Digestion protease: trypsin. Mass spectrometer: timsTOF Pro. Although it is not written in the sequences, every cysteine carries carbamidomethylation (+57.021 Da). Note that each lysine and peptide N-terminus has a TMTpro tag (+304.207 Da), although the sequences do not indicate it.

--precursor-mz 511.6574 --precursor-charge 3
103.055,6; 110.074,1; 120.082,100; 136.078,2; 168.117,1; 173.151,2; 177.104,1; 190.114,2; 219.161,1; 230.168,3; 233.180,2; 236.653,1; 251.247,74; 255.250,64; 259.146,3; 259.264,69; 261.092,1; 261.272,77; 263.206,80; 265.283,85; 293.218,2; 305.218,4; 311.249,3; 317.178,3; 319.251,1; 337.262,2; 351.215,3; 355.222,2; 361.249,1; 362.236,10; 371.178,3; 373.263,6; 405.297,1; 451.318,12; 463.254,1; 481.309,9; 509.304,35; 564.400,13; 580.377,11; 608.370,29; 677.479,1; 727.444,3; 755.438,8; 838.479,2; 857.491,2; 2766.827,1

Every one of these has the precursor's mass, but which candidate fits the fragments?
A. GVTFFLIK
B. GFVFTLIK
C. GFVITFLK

Answer: B

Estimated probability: 0.99
What each peak is:
120.082: imm. F
509.304: b(2)+
608.370: b(3)+
564.400: y(2)+
451.318: y(1)+
580.377: a(3)+
362.236: b(1)+
481.309: a(2)+
755.438: b(4)+
727.444: a(4)+
838.479: b(5)-H2O+
677.479: y(3)+